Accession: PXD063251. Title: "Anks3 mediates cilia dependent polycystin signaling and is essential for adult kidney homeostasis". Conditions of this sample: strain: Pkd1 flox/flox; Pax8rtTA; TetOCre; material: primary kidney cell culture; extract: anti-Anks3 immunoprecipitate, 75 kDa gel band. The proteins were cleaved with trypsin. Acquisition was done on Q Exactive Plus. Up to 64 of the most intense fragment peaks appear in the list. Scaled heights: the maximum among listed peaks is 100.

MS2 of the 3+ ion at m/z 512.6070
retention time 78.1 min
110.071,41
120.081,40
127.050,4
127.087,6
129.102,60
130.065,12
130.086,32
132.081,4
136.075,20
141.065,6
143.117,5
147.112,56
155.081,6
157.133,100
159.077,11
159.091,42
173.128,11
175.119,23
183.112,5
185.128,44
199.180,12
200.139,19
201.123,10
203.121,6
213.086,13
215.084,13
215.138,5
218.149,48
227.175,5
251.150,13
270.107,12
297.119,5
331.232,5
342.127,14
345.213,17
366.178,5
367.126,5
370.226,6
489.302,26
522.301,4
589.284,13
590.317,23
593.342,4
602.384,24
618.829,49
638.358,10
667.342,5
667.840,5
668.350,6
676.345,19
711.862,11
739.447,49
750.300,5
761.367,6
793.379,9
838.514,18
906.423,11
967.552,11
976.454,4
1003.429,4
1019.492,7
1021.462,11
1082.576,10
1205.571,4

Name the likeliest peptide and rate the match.
LADGPDEVHLSAIAK
ID confidence: 99%
Also possible: none

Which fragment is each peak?
ion	m/z
imm(H)	110.07
internal-GP-CO	127.09
y1-H2O	129.10
y1-NH3	130.09
internal-SA-H2O	141.07
y1	147.11
internal-GP	155.08
a2	157.13
internal-SA	159.08
b2	185.13
y2-H2O	200.14
y2-NH3	201.12
internal-PD	213.09
y2	218.15
internal-HL	251.15
internal-DGP	270.11
y3	331.23
internal-PDE	342.13
internal-EVH	366.18
y7^2	370.23
y5	489.30
y11^2	590.32
y6	602.38
y12^2	618.83
y13-H2O^2	667.34
y13-NH3^2	667.84
y13^2	676.35
y14^2	711.86
y7	739.45
y8	838.51
y9	967.55
y10	1082.58
b12	1205.57

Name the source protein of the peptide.
Acyl-CoA dehydrogenase family member 11 (Acad11, Q80XL6), residues 751 to 765.